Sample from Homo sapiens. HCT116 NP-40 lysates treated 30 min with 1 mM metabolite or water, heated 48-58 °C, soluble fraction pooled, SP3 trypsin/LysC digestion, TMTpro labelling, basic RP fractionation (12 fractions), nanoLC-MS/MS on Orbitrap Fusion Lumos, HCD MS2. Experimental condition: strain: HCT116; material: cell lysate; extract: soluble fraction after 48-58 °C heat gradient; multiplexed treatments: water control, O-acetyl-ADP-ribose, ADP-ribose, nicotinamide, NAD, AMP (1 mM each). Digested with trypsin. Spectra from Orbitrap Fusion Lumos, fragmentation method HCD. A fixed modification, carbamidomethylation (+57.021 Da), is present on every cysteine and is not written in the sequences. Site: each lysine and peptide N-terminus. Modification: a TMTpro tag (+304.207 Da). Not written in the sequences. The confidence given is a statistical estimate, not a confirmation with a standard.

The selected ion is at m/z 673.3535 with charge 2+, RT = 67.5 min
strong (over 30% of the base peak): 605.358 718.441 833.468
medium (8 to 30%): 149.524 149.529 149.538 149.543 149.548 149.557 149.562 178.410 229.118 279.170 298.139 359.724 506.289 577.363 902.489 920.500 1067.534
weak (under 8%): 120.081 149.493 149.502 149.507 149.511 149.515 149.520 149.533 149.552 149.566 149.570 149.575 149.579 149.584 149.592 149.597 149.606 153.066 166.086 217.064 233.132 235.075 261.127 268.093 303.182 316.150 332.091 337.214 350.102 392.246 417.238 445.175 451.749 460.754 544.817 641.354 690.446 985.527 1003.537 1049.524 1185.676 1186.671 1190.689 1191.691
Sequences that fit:
1. SNVIDSM[Oxidation]LF | 99%
Modified residues: oxidation on M7 | Elemental formula: C53[13C]7H97N11[15N]2O19S | Mass error: +0.3 ppm | Share of listed intensity explained: 59% | Bonds covered: 8 of 8 | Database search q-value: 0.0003 | Protein match: Structural maintenance of chromosomes protein 4 (SMC4, Q9NTJ3) | Organism: Homo sapiens | Precursor neutral mass: 1344.692 Da | Termini: one end was not made by the enzyme | Order not fixed by the main ion series: none
Annotation: 605.358 -> b3, 833.468 -> b5, 718.441 -> b4, 506.289 -> b2, 902.489 -> b6-H2O, 920.500 -> b6, 577.363 -> a3, 298.139 -> int(IDS-H2O), 279.170 -> y2, 229.118 -> int(ID), 1067.534 -> b7, 332.091 -> int(DSM[Oxidation]-H2O), 350.102 -> int(DSM[Oxidation]), 235.075 -> int(SM[Oxidation]), 233.132 -> int(M[Oxidation]L-CO), 1049.524 -> b7-H2O, 1003.537 -> b7-CH4SO, 166.086 -> y1, 641.354 -> prec-CH4SO^2, 690.446 -> a4, 392.246 -> b1, 120.081 -> imm F, 217.064 -> int(SM[Oxidation]-H2O), 261.127 -> int(M[Oxidation]L), 316.150 -> int(IDS)